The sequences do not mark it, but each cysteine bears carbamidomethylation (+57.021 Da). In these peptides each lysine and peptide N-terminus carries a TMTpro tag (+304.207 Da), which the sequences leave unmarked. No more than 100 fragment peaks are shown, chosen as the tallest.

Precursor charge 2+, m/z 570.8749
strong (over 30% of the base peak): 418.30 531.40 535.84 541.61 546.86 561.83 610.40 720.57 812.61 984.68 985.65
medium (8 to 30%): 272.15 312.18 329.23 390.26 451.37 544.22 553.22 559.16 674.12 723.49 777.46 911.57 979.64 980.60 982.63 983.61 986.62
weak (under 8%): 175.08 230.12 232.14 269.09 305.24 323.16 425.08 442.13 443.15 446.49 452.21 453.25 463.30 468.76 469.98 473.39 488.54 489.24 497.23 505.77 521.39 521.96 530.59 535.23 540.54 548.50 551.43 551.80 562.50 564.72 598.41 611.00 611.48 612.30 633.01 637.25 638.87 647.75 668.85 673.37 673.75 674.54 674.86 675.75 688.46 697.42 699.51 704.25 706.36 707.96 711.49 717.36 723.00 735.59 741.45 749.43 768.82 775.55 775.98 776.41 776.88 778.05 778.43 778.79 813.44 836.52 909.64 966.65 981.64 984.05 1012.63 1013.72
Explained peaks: 175.08 y1 +R | 232.14 y2 +G | 329.23 y3 +P | 610.40 y6 +PAL | 723.49 y7 +I | 418.30 b1 +L | 531.40 b2 +I | 699.51 b4 +PA | 812.61 b5 +L | 909.64 b6 +P | 966.65 b7 +G | 312.18 y3-NH3 | 390.26 a1 | 561.83 p-H2O++ | 813.44 b5 isotope
Possible identities:
- LIPALPGR, probability 0.99
Modifications: only the fixed ones
Molecular formula: C47[13C]7H94N12[15N]2O12
Precursor error: +0.1 ppm
Matched intensity: 27%
Bonds covered: 6 of 7
Precursor neutral mass: 1139.735 Da
Order taken from the database: P3-A4

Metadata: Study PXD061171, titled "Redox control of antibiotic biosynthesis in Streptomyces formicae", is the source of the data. Species: Streptomyces formicae. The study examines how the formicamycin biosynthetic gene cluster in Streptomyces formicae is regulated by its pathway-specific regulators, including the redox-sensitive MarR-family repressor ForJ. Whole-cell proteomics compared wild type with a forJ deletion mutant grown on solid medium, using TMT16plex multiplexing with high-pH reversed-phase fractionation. Proteolysis: trypsin. The instrument in this experiment was Orbitrap Eclipse; ions were fragmented by CID. Fragments were measured at unit resolution, so match them within 0.5 m/z.